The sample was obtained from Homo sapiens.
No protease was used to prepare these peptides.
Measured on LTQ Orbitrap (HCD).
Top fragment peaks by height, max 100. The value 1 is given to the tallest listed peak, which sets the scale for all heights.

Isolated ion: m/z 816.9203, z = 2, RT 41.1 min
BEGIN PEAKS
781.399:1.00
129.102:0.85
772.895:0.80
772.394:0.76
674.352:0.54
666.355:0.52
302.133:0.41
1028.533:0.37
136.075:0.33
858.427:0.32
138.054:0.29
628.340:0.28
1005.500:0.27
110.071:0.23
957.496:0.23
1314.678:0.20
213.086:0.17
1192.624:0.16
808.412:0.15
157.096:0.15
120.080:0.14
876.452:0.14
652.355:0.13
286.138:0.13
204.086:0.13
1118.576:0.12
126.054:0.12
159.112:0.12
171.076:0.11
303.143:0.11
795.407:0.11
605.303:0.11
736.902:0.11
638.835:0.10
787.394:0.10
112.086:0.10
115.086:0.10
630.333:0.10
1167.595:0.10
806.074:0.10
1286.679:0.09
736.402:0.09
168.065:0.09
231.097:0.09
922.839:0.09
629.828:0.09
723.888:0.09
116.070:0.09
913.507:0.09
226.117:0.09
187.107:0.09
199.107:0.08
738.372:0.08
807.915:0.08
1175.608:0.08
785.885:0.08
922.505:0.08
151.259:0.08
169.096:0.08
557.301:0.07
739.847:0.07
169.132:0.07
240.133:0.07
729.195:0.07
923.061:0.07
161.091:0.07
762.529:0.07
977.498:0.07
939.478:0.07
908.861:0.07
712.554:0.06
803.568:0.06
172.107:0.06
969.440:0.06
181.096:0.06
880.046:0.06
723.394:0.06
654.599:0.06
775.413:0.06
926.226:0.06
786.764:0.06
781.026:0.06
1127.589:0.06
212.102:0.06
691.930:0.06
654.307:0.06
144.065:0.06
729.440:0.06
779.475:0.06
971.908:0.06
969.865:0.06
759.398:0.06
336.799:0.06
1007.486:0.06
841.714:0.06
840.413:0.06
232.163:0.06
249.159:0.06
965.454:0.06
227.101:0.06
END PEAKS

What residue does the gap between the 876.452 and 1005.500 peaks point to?
The residue mass of glutamate (E) is 129.043, which matches the gap of 129.048.

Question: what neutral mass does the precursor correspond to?
A neutral mass of 1631.826 Da follows from (m/z − 1.00728) × 2.

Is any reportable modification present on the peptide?
No reportable modification.

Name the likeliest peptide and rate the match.
VGEYRAVTELGRPDA (99%)

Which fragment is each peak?
ion	m/z
a2	129.102
b14++ 13C	772.895
b14++	772.394
y12++	674.352
b12++	666.355
y3	302.133
y10	1028.533
imm(Y)	136.075
y8	858.427
y6	628.340
b9	1005.500
y9	957.496
b12-NH3	1314.678
int PD	213.086
precursor-NH3++	808.412
b2	157.096
b8	876.452
b3	286.138
b10	1118.576
b5	605.303
imm(R-NH3)	112.086
y11-NH3	1167.595
int TE	231.097
precursor-H2O++	807.915
b11	1175.608
a9	977.498
y9-H2O	939.478
b7	775.413
y8-H2O	840.413

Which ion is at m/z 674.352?
mz=674.352; ion=y12++; description=the last 12 residues (YRAVTELGRPDA), charge 2+

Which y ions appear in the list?
y3, y6, y8, y9, y10 and y12.

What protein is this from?
HLA class II histocompatibility antigen, DR beta 5 chain (HLA-DRB5, Q30154), residues 73 to 87.

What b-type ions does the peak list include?
b2, b3, b5, b7, b8, b9, b10, b11, b12 and b14.